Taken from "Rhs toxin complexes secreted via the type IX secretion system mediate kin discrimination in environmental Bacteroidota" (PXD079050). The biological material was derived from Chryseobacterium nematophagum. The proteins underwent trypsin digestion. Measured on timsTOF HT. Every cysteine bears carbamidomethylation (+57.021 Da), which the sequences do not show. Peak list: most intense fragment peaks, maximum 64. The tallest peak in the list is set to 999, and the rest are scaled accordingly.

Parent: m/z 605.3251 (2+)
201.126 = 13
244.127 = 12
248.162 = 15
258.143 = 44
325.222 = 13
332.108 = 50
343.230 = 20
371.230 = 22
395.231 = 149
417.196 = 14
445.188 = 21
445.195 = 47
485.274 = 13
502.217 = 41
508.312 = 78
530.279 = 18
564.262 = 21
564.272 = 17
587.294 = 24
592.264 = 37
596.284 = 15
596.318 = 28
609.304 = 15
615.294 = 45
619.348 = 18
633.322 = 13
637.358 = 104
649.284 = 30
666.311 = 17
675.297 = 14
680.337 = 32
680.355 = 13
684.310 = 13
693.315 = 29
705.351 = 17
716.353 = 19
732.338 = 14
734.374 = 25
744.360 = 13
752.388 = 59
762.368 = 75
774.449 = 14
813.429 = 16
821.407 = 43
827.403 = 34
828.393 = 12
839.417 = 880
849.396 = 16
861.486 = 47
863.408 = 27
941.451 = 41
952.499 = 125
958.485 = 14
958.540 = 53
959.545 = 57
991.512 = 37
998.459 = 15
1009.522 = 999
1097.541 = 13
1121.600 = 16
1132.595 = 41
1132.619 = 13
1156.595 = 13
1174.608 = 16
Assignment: SLGISDELFTK [near certain]
Precursor mass error: +5.6 ppm; Intensity explained: 72%; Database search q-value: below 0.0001; Source protein: Methylmalonyl-CoA epimerase (mce, A0A3M7LE78); Neutral mass: 1208.636 Da; Order taken from the database: S1-L2, T10-K11
Fragment assignments: 201.126 -> b2; 248.162 -> y2; 258.143 -> b3; 332.108 -> int. SDE; 371.230 -> b4; 395.231 -> y3; 445.195 -> int. ISDE; 508.312 -> y4; 596.318 -> precursor-H2O^2; 619.348 -> y5-H2O; 637.358 -> y5; 734.374 -> y6-H2O; 752.388 -> y6; 821.407 -> y7-H2O; 839.417 -> y7; 952.499 -> y8; 991.512 -> y9-H2O; 1009.522 -> y9